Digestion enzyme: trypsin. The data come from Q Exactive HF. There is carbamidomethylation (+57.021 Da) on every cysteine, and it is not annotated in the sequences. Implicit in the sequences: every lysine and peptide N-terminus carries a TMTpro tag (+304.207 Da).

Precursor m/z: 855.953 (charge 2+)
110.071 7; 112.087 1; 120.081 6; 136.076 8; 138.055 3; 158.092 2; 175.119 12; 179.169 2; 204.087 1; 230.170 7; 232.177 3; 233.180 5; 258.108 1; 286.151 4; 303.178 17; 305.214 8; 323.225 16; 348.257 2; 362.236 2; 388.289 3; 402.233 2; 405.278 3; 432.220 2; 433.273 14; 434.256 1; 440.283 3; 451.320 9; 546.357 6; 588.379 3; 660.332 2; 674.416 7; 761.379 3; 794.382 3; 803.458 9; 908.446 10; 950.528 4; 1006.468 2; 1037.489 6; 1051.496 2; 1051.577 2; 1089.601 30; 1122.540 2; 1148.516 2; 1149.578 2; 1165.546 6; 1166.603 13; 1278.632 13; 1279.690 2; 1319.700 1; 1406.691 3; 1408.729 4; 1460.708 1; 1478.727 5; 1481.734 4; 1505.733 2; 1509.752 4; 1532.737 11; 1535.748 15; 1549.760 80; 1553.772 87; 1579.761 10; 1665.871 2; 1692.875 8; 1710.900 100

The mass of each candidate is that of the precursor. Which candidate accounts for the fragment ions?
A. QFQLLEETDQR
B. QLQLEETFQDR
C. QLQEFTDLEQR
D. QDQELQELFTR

Answer: C
Matched b and y ions: 5 for A, 7 for B, 18 for C and 3 for D.

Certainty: 99%
Identified fragments:
  1710.90 precursor
  303.18 y_2
  433.27 b_1
  1278.63 y_10
  1166.60 b_7
  175.12 y_1
  908.45 y_7
  803.46 b_4
  305.21 cleaved tag
  674.42 b_3
  1165.55 y_9
  120.08 imm F
  1037.49 y_8
  546.36 b_2
  950.53 b_5
  1408.73 b_9
  286.15 y_2-17
  405.28 a_1
  761.38 y_6
  1279.69 b_8
  1051.58 b_6
  660.33 y_5
  158.09 y_1-17
  1149.58 b_7-17
  432.22 y_3
  1148.52 y_9-17
  112.09 imm R-17